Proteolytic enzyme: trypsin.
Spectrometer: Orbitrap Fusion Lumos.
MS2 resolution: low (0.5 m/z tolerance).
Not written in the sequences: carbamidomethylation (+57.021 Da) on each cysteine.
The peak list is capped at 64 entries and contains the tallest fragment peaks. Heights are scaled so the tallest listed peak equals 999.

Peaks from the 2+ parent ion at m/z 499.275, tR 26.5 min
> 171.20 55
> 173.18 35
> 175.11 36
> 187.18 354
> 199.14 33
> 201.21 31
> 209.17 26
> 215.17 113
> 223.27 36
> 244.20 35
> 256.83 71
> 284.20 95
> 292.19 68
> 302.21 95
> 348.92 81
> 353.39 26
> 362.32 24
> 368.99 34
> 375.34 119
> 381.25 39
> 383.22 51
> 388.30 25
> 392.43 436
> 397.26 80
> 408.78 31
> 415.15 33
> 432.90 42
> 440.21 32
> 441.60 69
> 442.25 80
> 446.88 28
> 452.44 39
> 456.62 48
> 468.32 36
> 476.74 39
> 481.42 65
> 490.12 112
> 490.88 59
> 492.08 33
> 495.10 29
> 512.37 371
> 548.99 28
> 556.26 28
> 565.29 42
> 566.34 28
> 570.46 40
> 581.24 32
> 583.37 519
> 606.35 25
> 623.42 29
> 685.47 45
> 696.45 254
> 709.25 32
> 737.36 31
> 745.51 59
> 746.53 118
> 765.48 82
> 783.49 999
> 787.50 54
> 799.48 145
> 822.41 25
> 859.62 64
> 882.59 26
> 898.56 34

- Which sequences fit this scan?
  DVSLAHSLR, probability 99%

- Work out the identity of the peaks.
  175.11 [y1], 187.18 [a2], 215.17 [b2], 284.20 [b3-H2O], 302.21 [b3], 348.92 [y6++], 375.34 [y3], 392.43 [y7++], 397.26 [b4-H2O], 442.25 [y8++], 468.32 [b5-H2O], 490.12 [parent-H2O++], 512.37 [y4], 565.29 [y5-H2O], 583.37 [y5], 623.42 [b6], 696.45 [y6], 765.48 [y7-H2O], 783.49 [y7], 882.59 [y8]